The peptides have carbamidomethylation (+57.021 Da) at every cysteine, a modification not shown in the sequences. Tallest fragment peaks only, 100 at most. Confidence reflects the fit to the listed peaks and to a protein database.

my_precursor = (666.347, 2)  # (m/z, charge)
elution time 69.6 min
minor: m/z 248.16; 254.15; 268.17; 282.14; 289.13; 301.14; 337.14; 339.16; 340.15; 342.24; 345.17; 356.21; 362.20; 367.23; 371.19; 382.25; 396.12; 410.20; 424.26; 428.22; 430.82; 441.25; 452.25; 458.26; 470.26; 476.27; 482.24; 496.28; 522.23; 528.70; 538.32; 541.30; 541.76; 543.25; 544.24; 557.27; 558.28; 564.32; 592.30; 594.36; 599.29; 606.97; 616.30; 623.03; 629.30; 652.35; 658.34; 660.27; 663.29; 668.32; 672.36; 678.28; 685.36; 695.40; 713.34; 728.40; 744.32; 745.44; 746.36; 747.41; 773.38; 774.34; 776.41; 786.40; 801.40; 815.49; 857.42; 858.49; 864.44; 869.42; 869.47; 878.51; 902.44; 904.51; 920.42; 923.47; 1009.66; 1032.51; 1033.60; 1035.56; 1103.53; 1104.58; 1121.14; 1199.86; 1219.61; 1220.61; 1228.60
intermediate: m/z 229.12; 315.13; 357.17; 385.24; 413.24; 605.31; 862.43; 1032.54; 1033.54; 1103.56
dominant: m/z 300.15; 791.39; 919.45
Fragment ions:
- 919.45: y_8
- 791.39: y_6
- 300.15: b_3
- 1103.56: y_10
- 605.31: y_5
- 229.12: b_2
- 413.24: b_4
- 385.24: a_4
- 862.43: y_7
- 1032.54: y_9
- 357.17: int DALG
- 476.27: y_4
- 470.26: b_5
- 345.17: y_3-18
- 541.30: b_6
- 458.26: y_4-18
- 248.16: y_2
- 902.44: y_8-17
- 544.24: int WEID
- 452.25: b_5-18
- 773.38: y_6-18
Rank 1: IDALGAWEIDTK [confident]
Chemical formula: C60H94N14O20; Calculated monoisotopic mass: 1330.6769 Da; Explained intensity: 56%; Backbone bonds with an ion: 8 of 11; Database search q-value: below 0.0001; Protein: Energy-dependent translational throttle protein EttA (ettA, A0A1M5SNN9); Residues: 141-152; Neutral mass: 1330.679 Da

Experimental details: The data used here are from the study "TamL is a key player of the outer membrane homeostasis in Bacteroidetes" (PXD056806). The sample was prepared from Flavobacterium johnsoniae. Sample conditions: medium: CYE medium. The digesting enzyme was trypsin. The measurements were made on timsTOF Pro.